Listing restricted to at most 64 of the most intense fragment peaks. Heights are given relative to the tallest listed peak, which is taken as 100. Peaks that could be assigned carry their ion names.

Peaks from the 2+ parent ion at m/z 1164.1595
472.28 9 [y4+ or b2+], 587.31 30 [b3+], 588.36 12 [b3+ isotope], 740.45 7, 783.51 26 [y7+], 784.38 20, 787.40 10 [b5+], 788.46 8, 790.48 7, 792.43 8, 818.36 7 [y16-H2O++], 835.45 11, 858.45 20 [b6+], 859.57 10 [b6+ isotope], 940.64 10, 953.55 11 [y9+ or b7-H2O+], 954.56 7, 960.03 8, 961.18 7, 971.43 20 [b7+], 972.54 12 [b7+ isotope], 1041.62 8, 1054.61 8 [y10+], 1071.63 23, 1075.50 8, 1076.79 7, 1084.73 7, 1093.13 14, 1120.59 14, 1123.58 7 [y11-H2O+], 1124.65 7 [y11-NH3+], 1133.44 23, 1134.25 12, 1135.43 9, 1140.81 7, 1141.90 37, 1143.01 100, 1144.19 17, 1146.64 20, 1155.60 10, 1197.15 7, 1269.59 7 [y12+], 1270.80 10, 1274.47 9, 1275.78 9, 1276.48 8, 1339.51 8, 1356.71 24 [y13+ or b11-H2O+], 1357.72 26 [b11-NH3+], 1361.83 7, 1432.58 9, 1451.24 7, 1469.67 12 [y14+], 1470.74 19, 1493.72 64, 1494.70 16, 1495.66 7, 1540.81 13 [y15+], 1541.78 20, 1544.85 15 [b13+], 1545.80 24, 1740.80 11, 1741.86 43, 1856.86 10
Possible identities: {"[TMT6plex]-ELDSLALSQSTGLPTLSLPR": "very high"}
Molecular formula: C99[13C]4H176N25[15N]O34 | Monoisotopic mass: 2326.2947 Da | Error: +4.2 ppm | Matched intensity: 29% | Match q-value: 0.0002 | From protein: Twinkle mtDNA helicase (Twnk, Q8CIW5) | Position in protein: 267-286 | Observed mass: 2326.304 Da | Order taken from the database: E1-D3, S4-L5, Q9-S10, T11-L13, P14-R20

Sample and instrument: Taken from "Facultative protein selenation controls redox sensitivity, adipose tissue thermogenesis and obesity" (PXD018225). The material is from Mus musculus. Digestion protease: trypsin. The spectra come from LTQ Orbitrap Velos, and fragmentation was by CID. Fragment masses are of low resolution, good to about 0.5 m/z.